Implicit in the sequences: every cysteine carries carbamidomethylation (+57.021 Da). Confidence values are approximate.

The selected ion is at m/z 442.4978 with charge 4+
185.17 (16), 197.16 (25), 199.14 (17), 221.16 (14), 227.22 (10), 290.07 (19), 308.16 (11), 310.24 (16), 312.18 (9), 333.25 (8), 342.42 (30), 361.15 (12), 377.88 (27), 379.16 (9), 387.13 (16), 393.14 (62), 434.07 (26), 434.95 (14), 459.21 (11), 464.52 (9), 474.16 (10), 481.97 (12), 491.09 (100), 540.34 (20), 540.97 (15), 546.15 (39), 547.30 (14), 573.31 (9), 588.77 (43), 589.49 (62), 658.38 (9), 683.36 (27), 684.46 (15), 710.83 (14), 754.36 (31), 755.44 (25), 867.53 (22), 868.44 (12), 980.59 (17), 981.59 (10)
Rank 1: ALYGSVPVLLAHSFHR
Confidence in the match: 99%
Chemical formula: C83H127N23O20 | Calculated monoisotopic mass: 1765.9628 Da | Matched intensity: 65% | Organism: Mus musculus | Observed mass: 1765.962 Da | Order not fixed by the main ion series: A1-L2, G4-V6, H15-R16
What each peak is:
185.17 16 b2
197.16 25 unassigned
199.14 17 unassigned
221.16 14 unassigned
227.22 10 unassigned
290.07 19 unassigned
308.16 11 unassigned
310.24 16 unassigned
312.18 9 y2
333.25 8 unassigned
342.42 30 y5^2+
361.15 12 unassigned
377.88 27 y6^2+
379.16 9 unassigned
387.13 16 b4-H2O or y10-H2O^3+
393.14 62 y10^3+
434.07 26 unassigned
434.95 14 unassigned
459.21 11 y3
464.52 9 unassigned
474.16 10 y13^3+ or b5-H2O
481.97 12 y8-H2O^2+
491.09 100 y8^2+
540.34 20 y9^2+
540.97 15 unassigned
546.15 39 y4
547.30 14 y4 iso1
573.31 9 b6-H2O
588.77 43 y10^2+
589.49 62 unassigned
658.38 9 unassigned
683.36 27 y5
684.46 15 y5 iso1
710.83 14 y13^2+
754.36 31 y6
755.44 25 unassigned
867.53 22 y7
868.44 12 y7 iso1
980.59 17 y8
981.59 10 y8 iso1

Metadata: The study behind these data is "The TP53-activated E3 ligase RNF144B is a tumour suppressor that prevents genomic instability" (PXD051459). Source organism: Mus musculus. Recorded for this sample: material: oncogene-expressing (E1A, HRas G12V) mouse embryonic fibroblasts; genotype: control shRNA (Renilla); medium: DMEM with 10% FBS. The proteins had been digested by trypsin. Fragmentation by HCD; spectra measured on Orbitrap Eclipse. The fragment scans are low resolution (about ±0.5 m/z).